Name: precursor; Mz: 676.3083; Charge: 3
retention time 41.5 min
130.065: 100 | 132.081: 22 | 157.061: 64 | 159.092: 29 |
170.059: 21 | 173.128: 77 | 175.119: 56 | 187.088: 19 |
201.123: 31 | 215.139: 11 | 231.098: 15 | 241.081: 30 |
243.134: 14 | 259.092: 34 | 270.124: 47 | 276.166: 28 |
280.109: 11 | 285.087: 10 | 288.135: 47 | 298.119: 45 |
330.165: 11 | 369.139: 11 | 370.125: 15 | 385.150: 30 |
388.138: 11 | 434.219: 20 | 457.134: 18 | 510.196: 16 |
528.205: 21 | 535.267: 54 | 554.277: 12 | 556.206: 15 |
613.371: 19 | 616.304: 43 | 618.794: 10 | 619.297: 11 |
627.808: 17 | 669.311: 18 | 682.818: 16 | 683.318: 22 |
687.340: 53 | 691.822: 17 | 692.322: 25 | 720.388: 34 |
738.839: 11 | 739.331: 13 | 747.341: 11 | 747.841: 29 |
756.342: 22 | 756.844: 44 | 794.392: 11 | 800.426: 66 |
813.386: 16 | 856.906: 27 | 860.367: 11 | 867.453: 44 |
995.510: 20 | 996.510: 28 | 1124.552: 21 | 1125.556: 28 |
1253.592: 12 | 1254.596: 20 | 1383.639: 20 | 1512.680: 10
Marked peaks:
mz,ion
175.119,y1
434.219,y3
535.267,y4
720.388,y5
867.453,y6
995.510,y7
1124.552,y8
1253.592,y9
691.822,y10²⁺
756.342,y11²⁺
618.794,y9-NH3²⁺
682.818,y10-H2O²⁺
747.341,y11-H2O²⁺
298.119,b2-H2O
385.150,b3-H2O
288.135,a2
330.165,internal-SLE
370.125,internal-EEE-H2O
388.138,internal-EEE
159.092,Imm-W
619.297,y9-NH3²⁺ iso1
683.318,y10-H2O²⁺ iso1
692.322,y10²⁺ iso1
1125.556,y8 iso1
Top hit: EWSLEEEEQFK[Carbamidomethyl]TQMR
Assignment confidence: very likely
Other contenders: none
Chemical formula: C87H131N23O31S | Calculated mass: 2025.9102 Da | Error: -3.5 ppm | Matched intensity: 36% | Bonds covered: 10 of 14 | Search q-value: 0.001 | From protein: Propionyl CoA carboxylase beta subunit (lpg1827, Q5ZUH1) | Location: 468-482 | Residues the ladder does not order: E1-L4, Q13-M14

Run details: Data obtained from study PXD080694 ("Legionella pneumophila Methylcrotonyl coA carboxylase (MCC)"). Organisms in this study: Legionella pneumophila subsp. pneumophila and Legionella pneumophila subsp. pneumophila str. Philadelphia 1. Recorded for this sample: strain: Philadelphia 1 (ATCC 33152); extract: StrepXT affinity purification, SDS-PAGE gel band. For digestion, trypsin was used. The instrument used was Orbitrap Exploris 240.